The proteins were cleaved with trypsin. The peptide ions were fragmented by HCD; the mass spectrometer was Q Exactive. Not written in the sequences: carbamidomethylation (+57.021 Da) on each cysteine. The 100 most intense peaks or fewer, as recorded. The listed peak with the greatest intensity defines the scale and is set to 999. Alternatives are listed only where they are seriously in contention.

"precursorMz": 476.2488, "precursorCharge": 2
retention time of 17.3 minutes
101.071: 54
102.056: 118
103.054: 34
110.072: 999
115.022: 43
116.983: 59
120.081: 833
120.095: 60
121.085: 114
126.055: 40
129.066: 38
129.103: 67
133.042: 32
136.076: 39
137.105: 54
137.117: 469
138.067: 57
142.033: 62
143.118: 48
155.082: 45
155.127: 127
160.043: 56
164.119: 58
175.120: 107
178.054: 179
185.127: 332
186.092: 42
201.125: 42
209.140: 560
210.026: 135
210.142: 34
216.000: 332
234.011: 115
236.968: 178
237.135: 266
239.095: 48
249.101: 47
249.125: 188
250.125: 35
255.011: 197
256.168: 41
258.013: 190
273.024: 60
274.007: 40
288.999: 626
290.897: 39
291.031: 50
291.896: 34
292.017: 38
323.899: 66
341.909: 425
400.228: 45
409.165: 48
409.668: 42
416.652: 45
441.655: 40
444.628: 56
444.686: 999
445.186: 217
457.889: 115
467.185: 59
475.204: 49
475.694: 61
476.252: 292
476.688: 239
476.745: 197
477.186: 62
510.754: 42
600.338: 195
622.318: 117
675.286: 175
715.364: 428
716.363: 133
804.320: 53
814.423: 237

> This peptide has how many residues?
Its length is 8 residues.

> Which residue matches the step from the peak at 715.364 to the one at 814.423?
gap=99.059; residue=valine (V); residue mass=99.068

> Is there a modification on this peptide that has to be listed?
Yes, the peptide bears a heavy SILAC label on R8.

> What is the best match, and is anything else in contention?
#1 HVDSLSQR(+10.01) [0.98]

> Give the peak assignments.
101.071 = immonium Q, 110.072 = immonium H, 185.127 = y1, 209.140 = a2, 210.142 = a2 13C, 237.135 = b2, 476.252 = parent++, 600.338 = y5, 715.364 = y6, 716.363 = y6 13C, 814.423 = y7

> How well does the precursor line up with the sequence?
The mass error is +2.2 ppm, as the calculated m/z is 476.2477.

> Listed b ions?
b2.

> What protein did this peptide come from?
Septin-9 (SEPTIN9, Q9UHD8, Homo sapiens), residues 77 to 84.